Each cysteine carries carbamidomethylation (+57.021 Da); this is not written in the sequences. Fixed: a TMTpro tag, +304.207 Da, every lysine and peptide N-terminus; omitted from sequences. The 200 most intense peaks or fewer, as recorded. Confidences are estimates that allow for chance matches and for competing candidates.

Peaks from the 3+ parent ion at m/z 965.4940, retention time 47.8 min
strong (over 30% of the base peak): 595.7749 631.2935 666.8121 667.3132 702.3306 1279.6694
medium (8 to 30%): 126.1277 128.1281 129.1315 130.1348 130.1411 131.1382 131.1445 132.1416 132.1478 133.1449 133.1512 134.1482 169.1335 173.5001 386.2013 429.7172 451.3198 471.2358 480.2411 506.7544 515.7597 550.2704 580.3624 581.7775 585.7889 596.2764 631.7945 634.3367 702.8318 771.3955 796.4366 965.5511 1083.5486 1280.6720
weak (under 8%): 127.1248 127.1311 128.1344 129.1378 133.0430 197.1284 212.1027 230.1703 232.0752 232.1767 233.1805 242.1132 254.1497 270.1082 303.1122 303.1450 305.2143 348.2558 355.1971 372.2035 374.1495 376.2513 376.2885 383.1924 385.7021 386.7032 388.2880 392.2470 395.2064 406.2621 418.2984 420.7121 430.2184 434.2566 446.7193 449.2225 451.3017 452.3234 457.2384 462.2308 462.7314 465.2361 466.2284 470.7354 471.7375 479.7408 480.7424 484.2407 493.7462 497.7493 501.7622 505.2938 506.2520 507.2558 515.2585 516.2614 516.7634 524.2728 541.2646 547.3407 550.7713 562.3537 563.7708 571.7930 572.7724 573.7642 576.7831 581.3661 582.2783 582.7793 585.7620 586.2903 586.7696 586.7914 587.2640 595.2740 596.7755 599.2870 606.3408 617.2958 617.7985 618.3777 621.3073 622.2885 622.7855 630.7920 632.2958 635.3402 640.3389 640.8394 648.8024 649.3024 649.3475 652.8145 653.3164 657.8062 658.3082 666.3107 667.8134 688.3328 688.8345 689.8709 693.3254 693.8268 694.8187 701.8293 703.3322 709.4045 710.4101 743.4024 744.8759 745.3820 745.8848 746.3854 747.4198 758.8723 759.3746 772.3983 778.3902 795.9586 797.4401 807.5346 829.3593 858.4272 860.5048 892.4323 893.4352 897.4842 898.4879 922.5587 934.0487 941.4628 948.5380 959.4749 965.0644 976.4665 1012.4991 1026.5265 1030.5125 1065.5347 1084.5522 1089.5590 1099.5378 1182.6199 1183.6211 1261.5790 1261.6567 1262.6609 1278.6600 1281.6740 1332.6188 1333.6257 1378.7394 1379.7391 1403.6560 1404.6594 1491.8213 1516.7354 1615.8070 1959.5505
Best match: EAEHSTACAAAIVPVGETSEEK (prob. 0.99)
Calculated mass: 2893.4624 Da; Error: -0.8 ppm; Cleavages seen: 21 of 21; Protein match: Protein SON (Son, F1MAQ7); Position in protein: 1568-1589; Protein's organism: Rattus norvegicus; Precursor neutral mass: 2893.460 Da
Peak identities: 451.3198 y1, 580.3624 y2, 709.4045 y3, 796.4366 y4, 897.4842 y5, 1026.5265 y6, 1083.5486 y7, 1182.6199 y8, 1279.6694 y9, 640.3389 y9^2, 1378.7394 y10, 689.8709 y10^2, 1491.8213 y11, 434.2566 b1, 505.2938 b2, 634.3367 b3, 771.3955 b4, 386.2013 b4^2, 858.4272 b5, 429.7172 b5^2, 959.4749 b6, 480.2411 b6^2, 1030.5125 b7, 515.7597 b7^2, 595.7749 b8^2, 1261.5790 b9, 631.2935 b9^2, 1332.6188 b10, 666.8121 b10^2, 1403.6560 b11, 702.3306 b11^2, 1516.7354 b12, 758.8723 b12^2, 1615.8070 b13, 562.3537 y2-H2O, 1065.5347 y7-H2O, 1261.6567 y9-H2O, 420.7121 b5-H2O^2, 941.4628 b6-H2O, 471.2358 b6-H2O^2, 1012.4991 b7-H2O, 506.7544 b7-H2O^2, 586.7696 b8-H2O^2, 622.2885 b9-H2O^2, 657.8062 b10-H2O^2, 693.3254 b11-H2O^2, 406.2621 a1, 606.3408 a3, 743.4024 a4, 169.1335 internal VP-CO, 197.1284 internal VP, 232.0752 internal AC, 254.1497 internal PVG, 303.1122 internal ACA, 374.1495 internal ACAA, 383.1924 internal PVGE, 484.2407 internal PVGET, 133.0430 Imm-C(cam), 305.2143 whole tag, 126.1277 tag reporter, 127.1248 tag reporter, 127.1311 tag reporter, 128.1281 tag reporter, 128.1344 tag reporter, 129.1315 tag reporter, 129.1378 tag reporter, 130.1348 tag reporter, 130.1411 tag reporter, 131.1382 tag reporter, 131.1445 tag reporter, 132.1416 tag reporter, 132.1478 tag reporter, 133.1449 tag reporter, 133.1512 tag reporter, 134.1482 tag reporter, 386.7032 b4^2+i, 430.2184 b5^2+i, 452.3234 y1+i, 471.7375 b6-H2O^2+i, 480.7424 b6^2+i, 507.2558 b7-H2O^2+i, 516.2614 b7^2+i, 516.7634 b7^2+2i, 581.3661 y2+i, 596.2764 b8^2+i, 596.7755 b8^2+2i, 622.7855 b9-H2O^2+i, 631.7945 b9^2+i, 632.2958 b9^2+2i, 635.3402 b3+i, 640.8394 y9^2+i, 658.3082 b10-H2O^2+i, 667.3132 b10^2+i, 667.8134 b10^2+2i, 693.8268 b11-H2O^2+i, 702.8318 b11^2+i, 703.3322 b11^2+2i, 710.4101 y3+i, 759.3746 b12^2+i, 772.3983 b4+i, 797.4401 y4+i, 898.4879 y5+i, 1084.5522 y7+i, 1183.6211 y8+i, 1262.6609 y9-H2O+i, 1280.6720 y9+i, 1281.6740 y9+2i, 1333.6257 b10+i, 1379.7391 y10+i, 1404.6594 b11+i

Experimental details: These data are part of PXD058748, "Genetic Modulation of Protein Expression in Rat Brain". Organism: Rattus norvegicus. Experimental condition: material: whole brain. Enzyme used for proteolysis: trypsin. Tandem mass spectra were obtained on Orbitrap Fusion by means of HCD fragmentation.